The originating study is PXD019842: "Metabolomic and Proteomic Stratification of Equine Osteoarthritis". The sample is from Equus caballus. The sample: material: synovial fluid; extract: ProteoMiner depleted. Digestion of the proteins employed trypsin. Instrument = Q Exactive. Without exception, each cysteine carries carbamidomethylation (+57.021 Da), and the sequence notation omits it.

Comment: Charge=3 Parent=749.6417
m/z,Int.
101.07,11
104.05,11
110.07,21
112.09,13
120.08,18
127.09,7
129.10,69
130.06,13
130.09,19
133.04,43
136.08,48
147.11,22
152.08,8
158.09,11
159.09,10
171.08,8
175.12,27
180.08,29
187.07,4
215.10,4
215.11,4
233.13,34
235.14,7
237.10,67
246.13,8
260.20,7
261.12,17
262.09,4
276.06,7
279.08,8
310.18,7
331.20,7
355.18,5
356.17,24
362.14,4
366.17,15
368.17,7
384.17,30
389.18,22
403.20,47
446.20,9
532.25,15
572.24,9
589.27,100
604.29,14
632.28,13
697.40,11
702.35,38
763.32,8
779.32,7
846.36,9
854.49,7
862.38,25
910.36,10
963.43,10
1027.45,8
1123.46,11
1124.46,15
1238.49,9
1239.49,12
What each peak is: 175.12 (y1), 403.20 (y4), 532.25 (y5), 589.27 (y6), 702.35 (y7), 862.38 (y8), 963.43 (y9), 1123.46 (y10), 1238.49 (y11), 261.12 (b2), 389.18 (b3), 446.20 (b4), 632.28 (b5), 763.32 (b6), 910.36 (b7), 1124.46 (b9), 158.09 (y1-NH3), 215.11 (y2-NH3), 572.24 (y6-NH3), 846.36 (b7-CH4SO), 233.13 (a2), 604.29 (a5), 187.07 (int GE), 215.10 (int VD), 262.09 (int CT), 276.06 (int DC), 279.08 (int MM(ox)), 362.14 (int M(ox)VD), 101.07 (immonium Q), 104.05 (immonium M), 112.09 (immonium R-NH3), 133.04 (immonium C(cam)), 136.08 (immonium Y), 159.09 (immonium W), 1239.49 (y11 isotope)
Likeliest peptide: PYQGWMM(ox)VDCTCLGEGNGR 65%; or PYQGWM(ox)MVDCTCLGEGNGR 30%
These differ only in where the modification sits.
Organism: Equus caballus
Measured neutral mass: 2245.903 Da